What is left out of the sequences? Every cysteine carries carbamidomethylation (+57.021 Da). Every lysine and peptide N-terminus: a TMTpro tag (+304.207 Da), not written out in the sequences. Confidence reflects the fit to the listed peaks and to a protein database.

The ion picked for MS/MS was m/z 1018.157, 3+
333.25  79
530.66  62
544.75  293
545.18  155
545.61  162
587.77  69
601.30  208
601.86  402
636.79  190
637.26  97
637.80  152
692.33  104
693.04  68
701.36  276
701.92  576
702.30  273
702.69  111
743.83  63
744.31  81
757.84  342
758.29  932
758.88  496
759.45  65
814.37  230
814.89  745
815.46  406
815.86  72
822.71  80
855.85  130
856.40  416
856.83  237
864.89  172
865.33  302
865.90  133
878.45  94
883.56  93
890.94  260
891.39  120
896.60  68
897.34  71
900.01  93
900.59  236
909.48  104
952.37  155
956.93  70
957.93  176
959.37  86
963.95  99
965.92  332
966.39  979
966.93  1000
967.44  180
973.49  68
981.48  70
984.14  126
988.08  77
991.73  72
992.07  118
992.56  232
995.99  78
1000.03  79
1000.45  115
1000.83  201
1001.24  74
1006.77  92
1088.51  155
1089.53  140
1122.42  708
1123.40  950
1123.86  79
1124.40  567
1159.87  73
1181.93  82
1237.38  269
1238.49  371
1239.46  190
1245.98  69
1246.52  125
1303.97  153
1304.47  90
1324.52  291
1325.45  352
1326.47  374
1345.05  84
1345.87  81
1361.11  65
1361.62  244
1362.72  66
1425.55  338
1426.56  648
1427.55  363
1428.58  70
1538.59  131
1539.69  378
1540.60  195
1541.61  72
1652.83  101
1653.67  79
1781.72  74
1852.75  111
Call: GSQGPGYHIAELLTSDPFWEDDGTR
Chance of being right: 99%
Other candidates: nothing close
Chemical formula: C129[13C]7H199N33[15N]2O45
Monoisotopic mass: 3051.4535 Da
Matched intensity: 32%
Bonds covered: 13 of 24
Protein: Uncharacterized protein (KY5_0409c, A0A291Q1P1)
Order taken from the database: G1-Q3, G4-H8, E11-L12, P17-F18, G23-R25
Ion assignments:
y3	333.25
y6	692.33
y7	878.45
y9	1122.42
y10	1237.38
y11	1324.52
y12	1425.55
y13	1538.59
y15^2	890.94
y22^2	1238.49
b8	1088.51
b8^2	544.75
b9^2	601.30
b10^2	636.79
b12^2	758.29
b13^2	814.89
b14^2	865.33
b16^2	966.39
b20^2	1245.98
b22^2	1361.11
b16-H2O^2	956.93
b11^2 or y18^3	701.36

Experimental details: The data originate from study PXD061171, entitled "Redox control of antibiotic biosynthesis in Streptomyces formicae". Sample origin: Streptomyces formicae. Conditions of this sample: material: whole-cell biomass; medium: SFM agar; time: 5 days growth. Enzyme: trypsin. MS2 spectra: CID, acquired on Orbitrap Eclipse. Fragment m/z values are accurate only to about 0.5.